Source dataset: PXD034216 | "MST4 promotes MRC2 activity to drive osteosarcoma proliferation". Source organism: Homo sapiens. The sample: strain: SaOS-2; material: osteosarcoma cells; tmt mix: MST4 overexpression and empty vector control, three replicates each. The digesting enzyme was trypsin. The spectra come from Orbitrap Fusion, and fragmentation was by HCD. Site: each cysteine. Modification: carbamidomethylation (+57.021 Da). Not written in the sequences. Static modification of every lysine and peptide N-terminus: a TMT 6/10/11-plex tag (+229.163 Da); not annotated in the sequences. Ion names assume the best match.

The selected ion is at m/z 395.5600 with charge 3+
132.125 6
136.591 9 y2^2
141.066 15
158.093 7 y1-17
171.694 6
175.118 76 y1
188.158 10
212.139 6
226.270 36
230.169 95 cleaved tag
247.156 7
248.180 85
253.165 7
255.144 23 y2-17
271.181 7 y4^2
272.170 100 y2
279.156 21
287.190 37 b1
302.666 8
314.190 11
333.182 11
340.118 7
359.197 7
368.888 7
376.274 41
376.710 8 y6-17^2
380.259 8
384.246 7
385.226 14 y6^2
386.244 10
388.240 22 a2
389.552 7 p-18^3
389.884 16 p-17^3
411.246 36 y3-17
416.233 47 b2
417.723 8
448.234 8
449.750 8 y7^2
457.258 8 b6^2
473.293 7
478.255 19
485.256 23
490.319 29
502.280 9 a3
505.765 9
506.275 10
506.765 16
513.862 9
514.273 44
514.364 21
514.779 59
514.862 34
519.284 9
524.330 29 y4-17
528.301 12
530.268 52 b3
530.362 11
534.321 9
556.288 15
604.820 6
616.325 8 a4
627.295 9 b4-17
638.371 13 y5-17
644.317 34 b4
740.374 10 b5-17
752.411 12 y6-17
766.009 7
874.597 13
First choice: GENNLRPR, probability 99%
Monoisotopic mass: 1183.6625 Da
Explained intensity: 50%
From protein: Cell cycle checkpoint protein RAD17 (RAD17, O75943)
Organism: Homo sapiens